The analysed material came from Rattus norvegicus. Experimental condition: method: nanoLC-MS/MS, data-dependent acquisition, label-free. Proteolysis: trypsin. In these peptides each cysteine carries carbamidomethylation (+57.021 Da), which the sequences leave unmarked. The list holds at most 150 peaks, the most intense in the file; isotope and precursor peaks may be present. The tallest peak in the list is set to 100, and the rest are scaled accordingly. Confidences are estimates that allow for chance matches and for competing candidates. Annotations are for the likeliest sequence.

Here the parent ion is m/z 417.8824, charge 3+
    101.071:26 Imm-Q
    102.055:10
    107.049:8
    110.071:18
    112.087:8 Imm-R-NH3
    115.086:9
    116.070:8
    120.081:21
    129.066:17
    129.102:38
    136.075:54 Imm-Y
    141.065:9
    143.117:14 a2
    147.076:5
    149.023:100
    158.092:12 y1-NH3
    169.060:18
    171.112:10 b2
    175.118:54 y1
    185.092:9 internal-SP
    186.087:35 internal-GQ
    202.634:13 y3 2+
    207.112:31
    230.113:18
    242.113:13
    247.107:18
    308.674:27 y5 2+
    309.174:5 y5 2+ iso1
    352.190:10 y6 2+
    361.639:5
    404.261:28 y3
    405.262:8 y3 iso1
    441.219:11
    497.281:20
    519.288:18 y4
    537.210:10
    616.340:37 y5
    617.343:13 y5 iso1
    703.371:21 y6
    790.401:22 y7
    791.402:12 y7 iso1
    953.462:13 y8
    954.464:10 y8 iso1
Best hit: LGQYSSPDTKR (firm, 99%)
Mods: none | Chemical formula: C53H86N16O19 | Error: -0.1 ppm | Intensity explained: 54% | Backbone bonds with an ion: 8 of 10 | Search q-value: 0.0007